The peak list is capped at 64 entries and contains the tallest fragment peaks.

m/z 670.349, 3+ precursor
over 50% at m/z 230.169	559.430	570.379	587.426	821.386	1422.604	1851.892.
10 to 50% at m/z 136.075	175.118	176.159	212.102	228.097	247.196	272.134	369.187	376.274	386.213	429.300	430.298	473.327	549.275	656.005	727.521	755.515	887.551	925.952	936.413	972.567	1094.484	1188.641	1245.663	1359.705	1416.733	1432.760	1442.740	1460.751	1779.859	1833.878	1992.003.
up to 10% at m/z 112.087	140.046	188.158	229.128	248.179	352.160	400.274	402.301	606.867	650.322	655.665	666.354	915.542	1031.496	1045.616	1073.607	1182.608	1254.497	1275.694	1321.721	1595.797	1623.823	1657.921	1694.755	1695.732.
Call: [TMT6plex]-K[TMT6plex]PAC[Carbamidomethyl]GTDGNTYPNR
Est. probability: 99%
Close rivals: n/a
Modifications: a TMT 6/10/11-plex tag on the N-terminus, a TMT 6/10/11-plex tag on K1 and carbamidomethylation on C4; Explained intensity: 61%; Bonds covered: 11 of 13; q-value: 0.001; Source protein: Kazal-like domain-containing protein (NEMVEDRAFT_v1g113651, A7SCV8); Position in protein: 124-137; Taxon: Nematostella vectensis; Specificity: one end was not made by the enzyme; Residues whose order the peaks leave open: P2-A3, P12-N13
Fragment assignments:
175.118	y1
386.213	y3
549.275	y4
650.322	y5
821.386	y7
936.413	y8
1094.484	y10
1422.604	y13
587.426	b1
755.515	b3
915.542	b4
972.567	b5
1073.607	b6
1188.641	b7
1245.663	b8
1359.705	b9
1460.751	b10
1623.823	b11
272.134	y2-NH3
369.187	y3-NH3
1442.740	b10-H2O
559.430	a1
727.521	a3
887.551	a4
1045.616	a6
1432.760	a10
212.102	PN internal
112.087	immonium R-NH3
136.075	immonium Y
230.169	tag ion

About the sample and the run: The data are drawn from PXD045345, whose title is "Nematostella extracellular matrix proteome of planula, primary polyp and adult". The sample was sourced from Nematostella vectensis. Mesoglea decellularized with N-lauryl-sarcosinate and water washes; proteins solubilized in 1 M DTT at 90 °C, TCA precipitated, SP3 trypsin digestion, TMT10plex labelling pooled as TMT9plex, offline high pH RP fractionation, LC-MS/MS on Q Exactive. Sample conditions: material: decellularized mesoglea (extracellular matrix). The peptides result from digestion with trypsin. Mass spectrometer used: Q Exactive.